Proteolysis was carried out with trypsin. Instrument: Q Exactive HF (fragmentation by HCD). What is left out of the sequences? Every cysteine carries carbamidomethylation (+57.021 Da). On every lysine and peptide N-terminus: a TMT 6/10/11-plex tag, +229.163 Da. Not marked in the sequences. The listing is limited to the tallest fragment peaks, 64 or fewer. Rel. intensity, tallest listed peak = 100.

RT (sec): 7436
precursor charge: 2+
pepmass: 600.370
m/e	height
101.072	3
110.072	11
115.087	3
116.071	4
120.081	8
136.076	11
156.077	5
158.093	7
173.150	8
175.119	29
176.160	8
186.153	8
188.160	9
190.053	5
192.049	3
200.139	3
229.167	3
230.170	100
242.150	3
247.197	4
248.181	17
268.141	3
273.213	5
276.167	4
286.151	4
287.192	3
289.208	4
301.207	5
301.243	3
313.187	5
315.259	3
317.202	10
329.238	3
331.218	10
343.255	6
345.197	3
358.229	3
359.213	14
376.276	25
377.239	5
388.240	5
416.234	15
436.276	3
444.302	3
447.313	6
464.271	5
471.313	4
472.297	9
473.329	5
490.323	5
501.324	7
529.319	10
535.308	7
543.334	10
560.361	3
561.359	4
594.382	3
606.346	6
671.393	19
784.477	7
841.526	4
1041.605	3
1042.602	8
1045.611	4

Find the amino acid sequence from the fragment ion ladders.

The precursor appears at m/z 600.370 with charge 2+; its neutral mass is 1198.725 Da.

b series, N-terminal residue first, counted from a proton (1.007):
b1 359.213: +358.206 = E with the terminal +229.16
b2 472.297: +113.084 = L/I
b3 543.334: +71.037 = A
b4 671.393: +128.059 = Q
b5 784.477: +113.084 = L/I
From the last b ion up to MH+ less water: 397.25 = an unresolved gap

Putting the steps together: ELAQL(397.25 Da). This is not a full sequence. Mass does not tell L from I, so L stands for either.

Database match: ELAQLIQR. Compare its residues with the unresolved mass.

397.25: IQR, 397.244 by calculation
Peptide mass: 1198.724 Da (calculated).

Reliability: secure, 99%
Peak annotations:
ion	m/z
immonium Q	101.072
y1-NH3	158.093
y1	175.119
whole tag	230.170
y2-NH3	286.151
internal-LAQ	313.187
a1	331.218
b1	359.213
a2	444.302
b2	472.297
b3	543.334
b4	671.393
b5	784.477
y7	841.526